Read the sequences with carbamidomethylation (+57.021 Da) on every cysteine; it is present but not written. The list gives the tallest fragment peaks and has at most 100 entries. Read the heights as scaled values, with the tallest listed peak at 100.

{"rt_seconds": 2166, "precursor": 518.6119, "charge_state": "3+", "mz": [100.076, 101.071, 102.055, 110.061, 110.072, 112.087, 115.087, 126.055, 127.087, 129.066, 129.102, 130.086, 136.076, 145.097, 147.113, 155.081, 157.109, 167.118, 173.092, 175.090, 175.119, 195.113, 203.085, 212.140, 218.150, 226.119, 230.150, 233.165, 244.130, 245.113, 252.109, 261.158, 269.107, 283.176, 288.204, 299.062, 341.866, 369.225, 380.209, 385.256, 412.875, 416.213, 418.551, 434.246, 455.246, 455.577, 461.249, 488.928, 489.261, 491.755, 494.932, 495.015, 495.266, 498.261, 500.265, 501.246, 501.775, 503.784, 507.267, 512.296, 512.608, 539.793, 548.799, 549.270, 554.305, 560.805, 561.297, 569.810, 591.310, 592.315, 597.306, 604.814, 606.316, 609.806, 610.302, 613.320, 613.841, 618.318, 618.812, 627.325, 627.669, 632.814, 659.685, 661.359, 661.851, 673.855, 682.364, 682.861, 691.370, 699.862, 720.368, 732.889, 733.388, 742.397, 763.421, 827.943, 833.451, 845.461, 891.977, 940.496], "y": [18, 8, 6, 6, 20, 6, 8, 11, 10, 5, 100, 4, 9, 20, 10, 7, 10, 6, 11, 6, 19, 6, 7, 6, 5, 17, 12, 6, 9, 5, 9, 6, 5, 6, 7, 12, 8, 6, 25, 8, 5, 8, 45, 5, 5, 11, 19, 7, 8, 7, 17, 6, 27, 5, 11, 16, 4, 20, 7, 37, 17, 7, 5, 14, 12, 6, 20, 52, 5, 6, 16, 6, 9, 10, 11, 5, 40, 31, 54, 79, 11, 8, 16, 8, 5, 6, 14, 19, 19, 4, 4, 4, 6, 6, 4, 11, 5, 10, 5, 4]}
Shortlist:
#1 ATKDDYYRRPLR	0.99
Modified residues: none; Calculated monoisotopic mass: 1552.8110 Da; Precursor error: +1.8 ppm; Bonds covered: 8 of 11; Measured neutral mass: 1552.814 Da
Identified fragments: 112.087 -> imm R-NH3, 136.076 -> imm Y, 145.097 -> a(2)+, 155.081 -> b(2)-H2O+, 157.109 -> y(1)-H2O+, 173.092 -> b(2)+, 175.119 -> y(1)+, 283.176 -> b(3)-H2O+, 288.204 -> y(2)+, 385.256 -> y(3)+, 416.213 -> b(4)+, 418.551 -> y(9)+++, 461.249 -> y(10)+++, 494.932 -> y(11)+++, 495.266 -> y(11)+++ isotope, 503.784 -> y(7)-NH3++, 512.296 -> y(7)++, 512.608 -> prec-H2O+++, 560.805 -> y(8)-H2O++, 561.297 -> y(8)-NH3++, 569.810 -> y(8)++, 618.318 -> y(9)-H2O++, 618.812 -> y(9)-NH3++, 627.325 -> y(9)++, 682.364 -> y(10)-H2O++, 682.861 -> y(10)-NH3++, 691.370 -> y(10)++, 732.889 -> y(11)-H2O++, 733.388 -> y(11)-NH3++

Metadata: The biological material was derived from Homo sapiens. Sample conditions: material: stimulated saliva; extract: LysC and trypsin digest; method: nano-LC C18 reversed phase, Q Exactive HF, top12 DDA HCD. Digestion protease: trypsin. Fragmentation by HCD.